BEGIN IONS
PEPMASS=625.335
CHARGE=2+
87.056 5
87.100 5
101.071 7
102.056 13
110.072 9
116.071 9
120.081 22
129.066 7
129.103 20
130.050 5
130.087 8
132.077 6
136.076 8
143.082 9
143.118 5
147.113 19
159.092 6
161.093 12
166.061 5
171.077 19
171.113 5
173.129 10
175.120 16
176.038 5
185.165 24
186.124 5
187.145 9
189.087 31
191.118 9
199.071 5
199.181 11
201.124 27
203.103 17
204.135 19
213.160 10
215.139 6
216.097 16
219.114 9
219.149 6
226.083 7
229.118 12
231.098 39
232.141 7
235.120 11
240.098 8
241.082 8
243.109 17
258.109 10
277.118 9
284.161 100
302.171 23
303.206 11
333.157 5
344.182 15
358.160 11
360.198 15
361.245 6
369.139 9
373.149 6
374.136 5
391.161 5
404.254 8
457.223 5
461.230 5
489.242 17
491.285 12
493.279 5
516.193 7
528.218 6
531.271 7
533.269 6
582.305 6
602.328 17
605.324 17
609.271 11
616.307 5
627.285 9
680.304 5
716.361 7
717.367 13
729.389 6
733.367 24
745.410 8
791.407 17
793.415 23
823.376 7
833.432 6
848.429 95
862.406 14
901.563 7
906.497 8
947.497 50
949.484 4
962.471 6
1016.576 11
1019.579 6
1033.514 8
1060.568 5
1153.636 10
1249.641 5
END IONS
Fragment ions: y1 +K 147.113, y2 +G 204.135, y3 +V 303.206, y4 +T 404.254, y5 +S 491.285, y6 +N 605.324, y7 +W 791.407, y8 +G 848.429, y9 +V 947.497, b2 +ST 189.087, b3 +I 302.171, y1-H2O 129.103, y1-NH3 130.087, y2-H2O 186.124, b2-H2O 171.077, b3-H2O 284.161, a2 161.093, VGWN internal 457.223, immonium N 87.056, immonium W 159.092
Proposed peptide: STIVGWNSTVGK picked at isotope +1 (0.90)
PTMs: none; Molecular formula: C55H89N15O18; Explained intensity: 38%; Order not fixed by the main ion series: S1-T2

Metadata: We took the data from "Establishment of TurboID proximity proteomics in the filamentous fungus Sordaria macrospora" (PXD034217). Derived from Sordaria macrospora. Conditions of this sample: material: mycelium; medium: Sordaria Westergaard's medium with 50 nM biotin and 40 mg/L arginine; time: 4 days growth; treatment: biotin boost 10 µM, 30 min; extract: biotin affinity purification (Strep-Tactin). Digestion protease: trypsin. Analysis was carried out on Q Exactive HF. Charge deconvolution was applied to those fragments whose charge was readable.